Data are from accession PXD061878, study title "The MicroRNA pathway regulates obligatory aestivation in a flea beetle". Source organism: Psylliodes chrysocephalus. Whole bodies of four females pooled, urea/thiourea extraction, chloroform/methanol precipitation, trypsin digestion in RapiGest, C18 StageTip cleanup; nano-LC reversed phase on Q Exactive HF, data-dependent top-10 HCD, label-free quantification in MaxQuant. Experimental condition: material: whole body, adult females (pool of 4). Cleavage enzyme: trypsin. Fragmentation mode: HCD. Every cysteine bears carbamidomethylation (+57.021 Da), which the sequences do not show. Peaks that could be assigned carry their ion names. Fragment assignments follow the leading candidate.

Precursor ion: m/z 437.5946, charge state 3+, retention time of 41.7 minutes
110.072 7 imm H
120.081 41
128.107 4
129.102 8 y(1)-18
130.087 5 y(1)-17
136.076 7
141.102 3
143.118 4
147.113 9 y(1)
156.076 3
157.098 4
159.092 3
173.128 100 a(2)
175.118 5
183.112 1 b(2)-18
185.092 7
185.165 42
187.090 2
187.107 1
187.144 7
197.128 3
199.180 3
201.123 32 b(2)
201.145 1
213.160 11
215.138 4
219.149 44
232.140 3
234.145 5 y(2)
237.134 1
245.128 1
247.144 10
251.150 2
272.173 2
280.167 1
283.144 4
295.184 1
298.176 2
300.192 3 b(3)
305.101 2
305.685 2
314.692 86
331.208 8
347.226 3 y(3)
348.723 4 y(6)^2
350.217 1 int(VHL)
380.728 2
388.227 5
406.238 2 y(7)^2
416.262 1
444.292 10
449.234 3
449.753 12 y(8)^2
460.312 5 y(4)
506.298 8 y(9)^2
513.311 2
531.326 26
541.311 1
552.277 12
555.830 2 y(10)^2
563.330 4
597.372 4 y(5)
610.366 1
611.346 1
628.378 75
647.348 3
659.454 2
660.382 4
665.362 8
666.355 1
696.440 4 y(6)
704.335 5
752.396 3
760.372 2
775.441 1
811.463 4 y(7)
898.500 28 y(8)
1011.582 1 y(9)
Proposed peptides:
1) SIVISDVHLLSK (high)
Mods: none | Chemical formula: C59H103N15O18 | Theoretical neutral mass: 1309.7606 Da | Share of listed intensity explained: 33% | Cleavages seen: 10 of 11 | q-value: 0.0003 | From protein: Molybdenum cofactor biosynthesis protein 1 (PSYICH_LOCUS13744, A0A9P0GKZ0) | Protein positions: 520-531 | Organism: Psylliodes chrysocephalus | Residues whose order the peaks leave open: S1-I2